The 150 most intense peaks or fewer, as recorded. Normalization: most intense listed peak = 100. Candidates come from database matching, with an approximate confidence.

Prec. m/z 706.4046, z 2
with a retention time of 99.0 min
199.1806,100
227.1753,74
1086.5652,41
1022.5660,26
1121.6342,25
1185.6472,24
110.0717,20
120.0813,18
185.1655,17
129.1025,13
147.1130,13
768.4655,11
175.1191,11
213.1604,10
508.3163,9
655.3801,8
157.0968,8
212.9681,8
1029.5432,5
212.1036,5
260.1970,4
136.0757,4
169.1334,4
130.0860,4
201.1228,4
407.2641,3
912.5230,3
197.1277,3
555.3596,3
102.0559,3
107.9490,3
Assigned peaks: y(1) (147.1130), y(2) (260.1970), y(3) (407.2641), y(4) (508.3163), y(5) (655.3801), y(6) (768.4655), y(9) (1029.5432), y(10) (1086.5652), b(2) (227.1753), y(1)-H2O (129.1025), y(1)-NH3 (130.0860), y(10)-CH4SO (1022.5660), y(11)-CH4SO (1121.6342), a(2) (199.1806), internal VG (157.0968), internal LV-CO (185.1655), internal LV (213.1604), F immonium (120.0813)
Interpretation: ILVGGGM(+15.99)LFTFLK, probability 99%
Modified residues: oxidation on M7 | Calculated monoisotopic mass: 1410.7945 Da | Precursor error: +0.1 ppm | Matched intensity: 81% | Bond coverage: 9 of 12 | Neutral mass: 1410.795 Da | Stretches of unproven order: G5-M7

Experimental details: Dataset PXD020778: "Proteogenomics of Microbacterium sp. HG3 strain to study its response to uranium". Sample: Microbacterium sp. The study examines the proteome of Microbacterium sp. HG3 exposed to 10 µM uranyl nitrate compared with unexposed control cultures. Samples were taken 30 min, 4 h and 24 h after exposure, and spectra were searched against a protein database derived from the strain's complete genome. Experimental condition: strain: HG3. The protease used was trypsin. Instrument for these spectra: Q Exactive HF.